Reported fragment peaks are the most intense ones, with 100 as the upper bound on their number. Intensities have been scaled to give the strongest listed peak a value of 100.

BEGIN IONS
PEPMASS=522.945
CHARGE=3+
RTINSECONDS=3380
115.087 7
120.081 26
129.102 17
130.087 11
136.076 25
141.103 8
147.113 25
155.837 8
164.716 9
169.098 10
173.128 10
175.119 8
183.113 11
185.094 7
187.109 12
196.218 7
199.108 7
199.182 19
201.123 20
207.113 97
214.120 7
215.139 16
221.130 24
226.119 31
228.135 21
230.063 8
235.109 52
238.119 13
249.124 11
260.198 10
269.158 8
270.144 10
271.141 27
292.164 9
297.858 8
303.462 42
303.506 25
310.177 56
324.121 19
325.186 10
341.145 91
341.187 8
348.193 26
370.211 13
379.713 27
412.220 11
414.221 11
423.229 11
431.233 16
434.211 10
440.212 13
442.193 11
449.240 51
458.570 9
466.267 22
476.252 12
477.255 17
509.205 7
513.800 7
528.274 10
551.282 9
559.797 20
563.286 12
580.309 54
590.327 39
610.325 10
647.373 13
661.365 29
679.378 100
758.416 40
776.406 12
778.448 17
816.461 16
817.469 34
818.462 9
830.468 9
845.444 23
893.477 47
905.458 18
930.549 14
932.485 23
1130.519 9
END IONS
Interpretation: SFLTPQDVVNGVYK
Posterior probability: 0.99
Explained intensity: 54%
Bond coverage: 10 of 13
Neutral mass: 1565.813 Da
Order taken from the database: S1-F2, P5-Q6, G11-V12
Matched peaks:
ion	m/z
Imm-F	120.08
y1-H2O	129.10
y1-NH3	130.09
Imm-Y	136.08
y1	147.11
internal TP	199.11
a2	207.11
internal VN	214.12
internal LT	215.14
internal PQ	226.12
b2	235.11
internal VNG	271.14
y2-H2O	292.16
y2	310.18
internal PQD	341.15
b3	348.19
internal VVNG	370.21
b4-H2O	431.23
internal PQDV	440.21
internal TPQD	442.19
b4	449.24
y4	466.27
y10-NH3++	551.28
y10++	559.80
y5-NH3	563.29
y5	580.31
y11++	610.33
y6	679.38
y7	778.45
y8	893.48
Probably co-isolated: LSSPATLNSR [z=2] - y1 175.12, b2 201.12, y5 590.33, y6 661.37, y7 758.42, y8 845.44, y9 932.49

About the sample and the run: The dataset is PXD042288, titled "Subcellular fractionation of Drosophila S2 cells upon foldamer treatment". Biological source: Drosophila melanogaster. The proteins were cleaved with trypsin. How were the spectra acquired? On Q Exactive HF, using HCD.